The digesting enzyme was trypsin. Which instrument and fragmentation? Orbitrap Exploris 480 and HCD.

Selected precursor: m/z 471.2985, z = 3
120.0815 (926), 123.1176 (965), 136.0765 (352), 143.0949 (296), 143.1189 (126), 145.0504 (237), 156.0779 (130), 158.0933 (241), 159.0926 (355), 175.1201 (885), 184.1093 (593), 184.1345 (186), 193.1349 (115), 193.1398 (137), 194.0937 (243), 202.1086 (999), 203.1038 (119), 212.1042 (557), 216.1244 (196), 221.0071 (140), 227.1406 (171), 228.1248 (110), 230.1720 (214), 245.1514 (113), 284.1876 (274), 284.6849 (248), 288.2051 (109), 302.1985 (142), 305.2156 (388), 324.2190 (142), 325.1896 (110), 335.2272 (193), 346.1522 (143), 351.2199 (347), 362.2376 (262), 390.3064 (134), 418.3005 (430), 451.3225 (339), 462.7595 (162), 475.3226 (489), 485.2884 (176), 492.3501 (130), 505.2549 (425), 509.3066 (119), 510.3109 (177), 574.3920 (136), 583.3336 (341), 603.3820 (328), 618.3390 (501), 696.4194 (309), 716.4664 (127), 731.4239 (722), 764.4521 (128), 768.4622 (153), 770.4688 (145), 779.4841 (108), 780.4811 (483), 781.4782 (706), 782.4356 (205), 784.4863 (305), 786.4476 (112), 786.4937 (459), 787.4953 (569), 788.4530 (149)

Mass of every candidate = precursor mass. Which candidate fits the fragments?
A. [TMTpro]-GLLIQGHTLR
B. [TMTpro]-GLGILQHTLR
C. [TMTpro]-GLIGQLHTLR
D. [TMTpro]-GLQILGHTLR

[TMTpro]-GLQILGHTLR, choice D. Matched fragment ions of the b and y series: 5 for A, 4 for B, 4 for C and 8 for D.

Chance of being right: 0.99
Assigned peaks: y1-NH3 = 158.09, y1 = 175.12, y2 = 288.21, cleaved tag = 305.22, b1 = 362.24, b2 = 475.32, y5 = 583.33, b3 = 603.38, y6 = 696.42, b4 = 716.47